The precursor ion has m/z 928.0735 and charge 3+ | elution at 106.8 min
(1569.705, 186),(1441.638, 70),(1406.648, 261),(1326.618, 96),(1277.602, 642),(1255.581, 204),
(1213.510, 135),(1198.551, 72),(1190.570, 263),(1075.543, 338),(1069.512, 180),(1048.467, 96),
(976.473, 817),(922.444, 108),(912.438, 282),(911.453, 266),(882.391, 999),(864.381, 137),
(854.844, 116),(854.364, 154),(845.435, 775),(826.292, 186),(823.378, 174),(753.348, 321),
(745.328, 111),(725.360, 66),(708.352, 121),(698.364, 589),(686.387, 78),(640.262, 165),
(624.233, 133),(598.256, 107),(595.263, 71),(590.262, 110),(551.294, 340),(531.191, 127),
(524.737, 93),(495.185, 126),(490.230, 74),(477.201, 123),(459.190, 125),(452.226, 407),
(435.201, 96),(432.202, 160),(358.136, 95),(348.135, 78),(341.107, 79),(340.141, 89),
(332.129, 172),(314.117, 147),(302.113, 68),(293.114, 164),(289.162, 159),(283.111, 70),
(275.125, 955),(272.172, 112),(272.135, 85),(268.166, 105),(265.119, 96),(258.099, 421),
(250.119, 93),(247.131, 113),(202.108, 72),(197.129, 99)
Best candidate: HHW(ox)YLEPSM(ox)YESDVMFFVYNR (prob. 90%)
Modifications: oxidation on W3 and oxidation on M9
Theoretical neutral mass: 2781.1992 Da
Mass error: -0.2 ppm
Matched intensity: 69%
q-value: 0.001
Stretches of unproven order: S8-M9, N20-R21
Annotation: b6 (882.391), b2 (275.125), y7 (976.473), y6 (845.435), y10 (1277.602), y5 (698.364), y3 (452.226), y4 (551.294), y8 (1075.543), b5 (753.348), y9 (1190.570), y11 (1406.648), y12 (1569.705), int. PSM(ox) (332.129), b4 (640.262), int. YE (293.114), y2 (289.162), int. PSM(ox)-H2O (314.117), b6-H2O (864.381), b9 (1213.510), int. PSM(ox)YE (624.233), b3-H2O (459.190), b3 (477.201), a2 (247.131), b9-H2O(2+) (598.256), int. YE-CO (265.119), b8-H2O (1048.467), y3-NH3 (435.201), b8-H2O(2+) (524.737), int. HW(ox) (340.141), y2-NH3 (272.135), b7(2+) (490.230)

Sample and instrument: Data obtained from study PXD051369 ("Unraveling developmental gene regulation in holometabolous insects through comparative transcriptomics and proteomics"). Taxonomy: Bombyx mori. Sample details: material: whole animal; time: egg, freshly laid (white); stage: egg. Proteins were cut into peptides with trypsin. Mass spectrometer Orbitrap Exploris 480, fragmentation HCD.